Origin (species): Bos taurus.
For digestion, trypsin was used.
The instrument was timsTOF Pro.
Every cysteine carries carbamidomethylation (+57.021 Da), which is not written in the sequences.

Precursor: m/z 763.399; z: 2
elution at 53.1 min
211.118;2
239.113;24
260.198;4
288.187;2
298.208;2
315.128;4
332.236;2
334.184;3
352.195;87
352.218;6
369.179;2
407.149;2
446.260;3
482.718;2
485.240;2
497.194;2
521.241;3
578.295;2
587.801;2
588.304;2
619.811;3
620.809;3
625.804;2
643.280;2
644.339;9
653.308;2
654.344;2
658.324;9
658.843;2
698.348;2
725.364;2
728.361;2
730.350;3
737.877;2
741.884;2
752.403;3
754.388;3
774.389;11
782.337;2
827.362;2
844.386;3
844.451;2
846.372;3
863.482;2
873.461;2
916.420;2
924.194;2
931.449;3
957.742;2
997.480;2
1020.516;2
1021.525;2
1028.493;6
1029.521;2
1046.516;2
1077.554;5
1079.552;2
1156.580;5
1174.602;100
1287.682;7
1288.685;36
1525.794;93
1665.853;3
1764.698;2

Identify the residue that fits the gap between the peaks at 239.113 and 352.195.
Here the gap is 113.082, a match for leucine or isoleucine (L/I) with its residue mass of 113.084.

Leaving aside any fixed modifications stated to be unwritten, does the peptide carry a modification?
No reportable modification.

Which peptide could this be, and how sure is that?
THLPGFVEQADALK
Estimated confidence: 0.99
Not ruled out: none in contention

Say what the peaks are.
[(1174.602, "y11"), (1525.794, "p"), (352.195, "b3"), (239.113, "b2"), (774.389, "y7"), (644.339, "y12^2"), (1287.682, "y12"), (1077.554, "y10"), (1156.580, "y11-H2O"), (315.128, "int QAD"), (260.198, "y2"), (754.388, "p-H2O^2"), (446.260, "y4"), (334.184, "b3-H2O"), (752.403, "b7"), (1021.525, "y9 iso1"), (1020.516, "y9"), (211.118, "a2"), (588.304, "y11^2 iso1"), (587.801, "y11^2"), (873.461, "y8")]

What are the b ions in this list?
b2, b3 and b7.

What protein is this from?
Peroxiredoxin-5, mitochondrial (PRDX5, Q9BGI1), residues 108 to 121.

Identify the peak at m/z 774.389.
m/z 774.389 is y7: the last 7 residues (EQADALK), charge 1+.